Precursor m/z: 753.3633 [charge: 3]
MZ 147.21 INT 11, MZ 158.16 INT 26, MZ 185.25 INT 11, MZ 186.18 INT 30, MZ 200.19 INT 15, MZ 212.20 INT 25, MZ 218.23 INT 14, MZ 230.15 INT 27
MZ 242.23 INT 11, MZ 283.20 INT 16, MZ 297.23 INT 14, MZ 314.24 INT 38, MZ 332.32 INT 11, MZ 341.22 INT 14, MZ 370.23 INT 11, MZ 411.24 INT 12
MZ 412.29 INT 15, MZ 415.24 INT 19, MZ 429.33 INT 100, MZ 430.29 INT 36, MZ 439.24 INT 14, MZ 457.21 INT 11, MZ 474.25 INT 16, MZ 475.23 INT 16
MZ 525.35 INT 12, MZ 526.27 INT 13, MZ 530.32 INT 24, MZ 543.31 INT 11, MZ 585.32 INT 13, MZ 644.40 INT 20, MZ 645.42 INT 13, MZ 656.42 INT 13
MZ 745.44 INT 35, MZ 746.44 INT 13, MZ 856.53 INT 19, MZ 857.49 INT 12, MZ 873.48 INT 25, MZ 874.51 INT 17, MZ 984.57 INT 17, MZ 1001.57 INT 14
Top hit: NAQTQLQSSNNAQQTNTPNAK
Confidence: 0.99
Modified residues: none
Matched intensity: 69%
Backbone bonds with an ion: 14 of 20
Source protein: Translocation protein SEC63 homolog (412505, A0A7M7R7T9)
Position in protein: 548-568
Explained peaks: 147.21 is y1+; 158.16 is a2+; 186.18 is b2+; 200.19 is y2-H2O+; 218.23 is y2+; 297.23 is b3-NH3+; 314.24 is b3+; 332.32 is y3+; 412.29 is y4-NH3+; 415.24 is b4+; 429.33 is y4+; 430.29 is y4+ iso1; 525.35 is b5-H2O+; 526.27 is b5-NH3+; 530.32 is y5+; 543.31 is b5+; 644.40 is y6+; 656.42 is b6+; 745.44 is y7+; 746.44 is y7+ iso1; 873.48 is y8+; 874.51 is y8+ iso1; 984.57 is y9-NH3+; 1001.57 is y9+

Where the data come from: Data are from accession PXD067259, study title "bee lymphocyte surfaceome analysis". The biological source of the sample is Apis mellifera. Cleaved with trypsin. Instrument and fragmentation method: Orbitrap Exploris 240, HCD. Fragment m/z values are accurate only to about 0.5.